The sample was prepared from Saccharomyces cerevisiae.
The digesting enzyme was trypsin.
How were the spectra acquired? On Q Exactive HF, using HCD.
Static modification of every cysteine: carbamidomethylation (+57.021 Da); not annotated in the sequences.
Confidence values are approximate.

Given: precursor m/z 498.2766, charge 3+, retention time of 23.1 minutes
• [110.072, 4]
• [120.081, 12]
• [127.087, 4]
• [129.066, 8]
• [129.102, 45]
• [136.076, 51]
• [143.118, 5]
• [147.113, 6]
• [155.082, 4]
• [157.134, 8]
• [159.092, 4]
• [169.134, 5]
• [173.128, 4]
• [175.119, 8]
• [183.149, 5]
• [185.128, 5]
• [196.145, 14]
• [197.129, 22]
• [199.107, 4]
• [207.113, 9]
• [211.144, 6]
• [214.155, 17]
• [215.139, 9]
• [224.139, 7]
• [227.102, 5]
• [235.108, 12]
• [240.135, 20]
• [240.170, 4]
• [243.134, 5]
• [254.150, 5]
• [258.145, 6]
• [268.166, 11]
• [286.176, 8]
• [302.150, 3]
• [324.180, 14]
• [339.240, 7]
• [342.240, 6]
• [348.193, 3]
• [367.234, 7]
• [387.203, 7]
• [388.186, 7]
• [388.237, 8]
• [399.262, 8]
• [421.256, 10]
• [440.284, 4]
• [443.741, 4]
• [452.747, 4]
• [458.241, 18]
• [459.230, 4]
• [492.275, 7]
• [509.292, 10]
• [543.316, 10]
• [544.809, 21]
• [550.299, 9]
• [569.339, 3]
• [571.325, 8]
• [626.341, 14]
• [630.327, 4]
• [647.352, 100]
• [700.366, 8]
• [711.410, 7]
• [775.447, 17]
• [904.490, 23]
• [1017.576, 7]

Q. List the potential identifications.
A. QIYAIEKPEVFR
Confidence: 99%

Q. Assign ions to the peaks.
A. 175.119 (y1 +R) | 421.256 (y3 +VF) | 550.299 (y4 +E) | 647.352 (y5 +P) | 324.180 (y5(2+)) | 775.447 (y6 +K) | 904.490 (y7 +E) | 452.747 (y7(2+)) | 1017.576 (y8 +I) | 509.292 (y8(2+)) | 544.809 (y9(2+) +A) | 626.341 (y10(2+) +Y) | 630.327 (y5-NH3) | 443.741 (y7-H2O(2+)) | 224.139 (b2-H2O) | 387.203 (b3-H2O) | 388.186 (b3-NH3) | 458.241 (b4-H2O) | 571.325 (b5-H2O) | 700.366 (b6-H2O) | 214.155 (a2) | 492.275 (precursor-H2O(3+)) | 157.134 (int(AI-CO)) | 185.128 (int(AI)) | 199.107 (int(PE-CO)) | 207.113 (int(YA-CO)) | 215.139 (int(IE-CO)) | 227.102 (int(PE)) | 235.108 (int(YA)) | 240.135 (int(EK-H2O)) | 243.134 (int(IE)) | 258.145 (int(EK)) | 348.193 (int(IYA)) | 120.081 (immonium F) | 136.076 (immonium Y)